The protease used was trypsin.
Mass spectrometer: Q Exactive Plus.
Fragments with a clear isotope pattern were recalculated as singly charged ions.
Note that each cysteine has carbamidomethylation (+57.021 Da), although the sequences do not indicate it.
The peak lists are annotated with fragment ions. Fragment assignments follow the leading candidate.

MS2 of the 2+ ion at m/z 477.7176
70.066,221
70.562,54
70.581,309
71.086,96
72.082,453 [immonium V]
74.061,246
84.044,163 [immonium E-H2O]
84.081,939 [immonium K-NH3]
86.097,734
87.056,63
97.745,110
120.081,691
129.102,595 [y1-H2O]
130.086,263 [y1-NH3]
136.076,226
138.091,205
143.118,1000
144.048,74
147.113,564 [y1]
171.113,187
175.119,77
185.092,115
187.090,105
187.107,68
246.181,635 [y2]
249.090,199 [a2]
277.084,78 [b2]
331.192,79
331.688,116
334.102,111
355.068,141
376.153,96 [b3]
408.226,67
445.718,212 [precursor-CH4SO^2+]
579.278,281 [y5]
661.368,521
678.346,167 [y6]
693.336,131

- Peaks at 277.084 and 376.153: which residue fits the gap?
  Between the peaks lies a gap of 99.069, matching valine (V), for which the residue mass is 99.068.

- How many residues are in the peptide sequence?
  Peptide length = 8 residues.

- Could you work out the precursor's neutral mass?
  In daltons, 953.421, from (m/z − 1.00728) × 2.

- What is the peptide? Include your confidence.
  M[Oxidation]EVSMDVK
Reliability: 99%

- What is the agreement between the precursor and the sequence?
  m/z calculated: 477.7172. Resulting error: +0.9 ppm.

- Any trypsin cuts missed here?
  There are none.

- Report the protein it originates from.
  Peptidase family M1 (SAMN05444388_101750, A0A1M5H924), residues 47 to 54; it is shared, with other genes numbering 1.

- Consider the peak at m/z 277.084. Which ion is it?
  The signal at m/z 277.084 is annotated b2: the first 2 residues (ME), charge 1+.